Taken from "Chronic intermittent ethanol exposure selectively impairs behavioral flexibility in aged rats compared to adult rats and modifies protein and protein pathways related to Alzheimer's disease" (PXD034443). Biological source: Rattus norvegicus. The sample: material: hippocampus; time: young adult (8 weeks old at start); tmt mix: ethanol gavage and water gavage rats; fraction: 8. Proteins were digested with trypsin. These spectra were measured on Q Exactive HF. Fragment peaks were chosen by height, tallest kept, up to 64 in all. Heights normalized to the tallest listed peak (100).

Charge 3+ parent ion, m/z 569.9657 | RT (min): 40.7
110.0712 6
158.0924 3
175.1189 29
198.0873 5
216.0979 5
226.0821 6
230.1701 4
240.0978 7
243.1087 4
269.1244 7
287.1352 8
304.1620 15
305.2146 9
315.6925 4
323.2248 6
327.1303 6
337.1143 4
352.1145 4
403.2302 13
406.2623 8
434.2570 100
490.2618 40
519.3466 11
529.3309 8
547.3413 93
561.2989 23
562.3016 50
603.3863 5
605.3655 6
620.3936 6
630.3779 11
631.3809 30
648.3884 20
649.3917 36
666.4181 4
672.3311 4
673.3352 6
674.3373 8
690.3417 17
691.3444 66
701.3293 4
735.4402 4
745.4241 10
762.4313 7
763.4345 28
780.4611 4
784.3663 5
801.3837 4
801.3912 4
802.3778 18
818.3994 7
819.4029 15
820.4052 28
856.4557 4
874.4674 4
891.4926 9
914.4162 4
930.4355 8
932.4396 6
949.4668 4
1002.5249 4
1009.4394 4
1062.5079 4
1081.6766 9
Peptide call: (tmtpro)-ELTNQQEASVER
Certainty: near certain
PTMs: a TMTpro tag on the N-terminus; Calculated mass: 1706.8760 Da; Mass error: -0.4 ppm; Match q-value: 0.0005; Observed mass: 1706.875 Da; Order taken from the database: none
Peak annotations:
* 158.0924 = y(1)-NH3
* 175.1189 = y(1)
* 198.0873 = int(TN-H2O)
* 216.0979 = int(TN)
* 243.1087 = int(NQ)
* 287.1352 = y(2)-NH3
* 304.1620 = y(2)
* 305.2146 = cleaved tag
* 403.2302 = y(3)
* 406.2623 = a(1)
* 434.2570 = b(1)
* 490.2618 = y(4)
* 519.3466 = a(2)
* 529.3309 = b(2)-H2O
* 547.3413 = b(2)
* 561.2989 = y(5)
* 620.3936 = a(3)
* 630.3779 = b(3)-H2O
* 648.3884 = b(3)
* 672.3311 = y(6)-H2O
* 690.3417 = y(6)
* 762.4313 = b(4)
* 818.3994 = y(7)